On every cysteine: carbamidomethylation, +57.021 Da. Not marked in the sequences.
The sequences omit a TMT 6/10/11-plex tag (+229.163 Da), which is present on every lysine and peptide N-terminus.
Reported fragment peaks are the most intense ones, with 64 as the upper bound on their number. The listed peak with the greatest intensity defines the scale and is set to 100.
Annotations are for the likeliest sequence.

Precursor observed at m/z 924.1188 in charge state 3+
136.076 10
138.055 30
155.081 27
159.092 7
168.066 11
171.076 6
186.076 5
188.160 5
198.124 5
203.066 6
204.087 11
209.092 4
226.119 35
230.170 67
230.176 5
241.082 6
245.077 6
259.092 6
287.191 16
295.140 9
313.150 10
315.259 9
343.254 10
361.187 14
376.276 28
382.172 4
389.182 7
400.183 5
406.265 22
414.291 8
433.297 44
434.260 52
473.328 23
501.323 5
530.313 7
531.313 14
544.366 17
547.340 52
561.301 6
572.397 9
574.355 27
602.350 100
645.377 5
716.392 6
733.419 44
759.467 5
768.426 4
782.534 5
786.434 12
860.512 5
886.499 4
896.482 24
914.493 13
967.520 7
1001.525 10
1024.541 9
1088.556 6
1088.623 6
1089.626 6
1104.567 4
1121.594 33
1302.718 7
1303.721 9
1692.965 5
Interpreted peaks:
m/z 376.276: y1 +K
m/z 433.297: y2 +G
m/z 547.340: y3 +N
m/z 733.419: y4 +W
m/z 896.482: y5 +Y
m/z 967.520: y6 +A
m/z 1024.541: y7 +G
m/z 1121.594: y8 +P
m/z 561.301: y8 2+
m/z 287.191: b1 +G
m/z 434.260: b2 +F
m/z 531.313: b3 +P
m/z 602.350: b4 +A
m/z 786.434: b6 +PS
m/z 914.493: b7 +Q
m/z 1001.525: b8 +S
m/z 1088.556: b9 +S
m/z 530.313: y3-NH3
m/z 716.392: y4-NH3
m/z 1104.567: y8-NH3
m/z 768.426: b6-H2O
m/z 406.265: a2
m/z 574.355: a4
m/z 886.499: a7
m/z 155.081: PG internal
m/z 203.066: SD internal
m/z 226.119: PGA internal
m/z 241.082: EE-H2O internal
m/z 245.077: DE internal
m/z 259.092: EE internal
m/z 295.140: PSQ-H2O internal
m/z 313.150: PSQ internal
m/z 389.182: PGAY internal
m/z 400.183: PSQS internal
m/z 136.076: Y immonium
m/z 159.092: W immonium
m/z 230.170: tag ion
Assignment: GFPAPSQSSTSDEEPGAYWNGK [0.99]
Calculated monoisotopic mass: 2769.3288 Da
Precursor error: +2.1 ppm
Share of listed intensity explained: 76%
Bonds covered: 16 of 21
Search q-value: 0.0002
Protein: Cingulin (CGN, Q9P2M7)
Location: 110-131
Species: Homo sapiens
Neutral mass: 2769.335 Da
Order not shown by the fragments: P5-S6, T10-E14

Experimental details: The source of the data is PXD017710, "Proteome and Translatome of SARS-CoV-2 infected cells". This sample is of Homo sapiens origin. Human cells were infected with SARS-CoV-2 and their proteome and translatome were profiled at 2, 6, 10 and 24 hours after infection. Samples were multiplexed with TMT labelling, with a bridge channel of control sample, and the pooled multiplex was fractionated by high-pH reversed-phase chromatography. Sample details: run type: fraction series; material: cells; fraction: 4. The peptides come from proteins digested with trypsin. Mass spectrometer: Q Exactive HF. Fragmentation method: HCD.